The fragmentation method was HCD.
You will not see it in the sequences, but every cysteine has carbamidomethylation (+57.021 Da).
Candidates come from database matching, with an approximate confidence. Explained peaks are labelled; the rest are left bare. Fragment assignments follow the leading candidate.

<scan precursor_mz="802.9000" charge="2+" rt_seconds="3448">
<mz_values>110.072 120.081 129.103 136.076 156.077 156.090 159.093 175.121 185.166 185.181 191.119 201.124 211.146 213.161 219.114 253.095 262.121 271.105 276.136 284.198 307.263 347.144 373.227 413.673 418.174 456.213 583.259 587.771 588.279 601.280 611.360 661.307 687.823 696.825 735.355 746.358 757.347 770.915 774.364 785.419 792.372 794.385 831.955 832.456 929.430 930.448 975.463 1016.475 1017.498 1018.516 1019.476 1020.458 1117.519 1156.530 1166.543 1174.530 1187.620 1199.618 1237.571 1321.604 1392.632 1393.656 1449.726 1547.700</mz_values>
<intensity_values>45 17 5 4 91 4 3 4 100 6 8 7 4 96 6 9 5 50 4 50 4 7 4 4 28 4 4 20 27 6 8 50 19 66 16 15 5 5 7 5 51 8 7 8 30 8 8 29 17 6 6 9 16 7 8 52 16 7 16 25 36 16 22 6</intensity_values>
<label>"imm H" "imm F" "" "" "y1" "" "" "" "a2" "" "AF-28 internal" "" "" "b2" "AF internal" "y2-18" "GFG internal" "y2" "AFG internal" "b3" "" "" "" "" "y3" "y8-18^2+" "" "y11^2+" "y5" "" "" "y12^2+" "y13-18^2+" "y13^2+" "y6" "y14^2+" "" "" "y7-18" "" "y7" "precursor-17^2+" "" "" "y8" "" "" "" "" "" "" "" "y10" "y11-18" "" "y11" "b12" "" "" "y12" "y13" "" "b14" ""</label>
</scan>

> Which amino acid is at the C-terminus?
H, histidine.

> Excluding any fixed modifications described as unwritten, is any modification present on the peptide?
No modifications to list.

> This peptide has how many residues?
15 residues.

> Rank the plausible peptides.
LVAFGTSHGFGLFDH - 99%

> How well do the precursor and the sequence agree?
The m/z calculates to 802.8964, so the error is +4.4 ppm.

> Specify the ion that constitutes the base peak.
You are looking at a2 at m/z 185.166, which corresponds to the first 2 residues (LV), charge 1+, minus CO.

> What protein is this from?
LLGL scribble cell polarity complex component 2 (LLGL2, Q6P1M3), residues 602 to 616.

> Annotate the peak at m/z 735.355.
Identity of m/z 735.355: y6 - the last 6 residues (FGLFDH), charge 1+.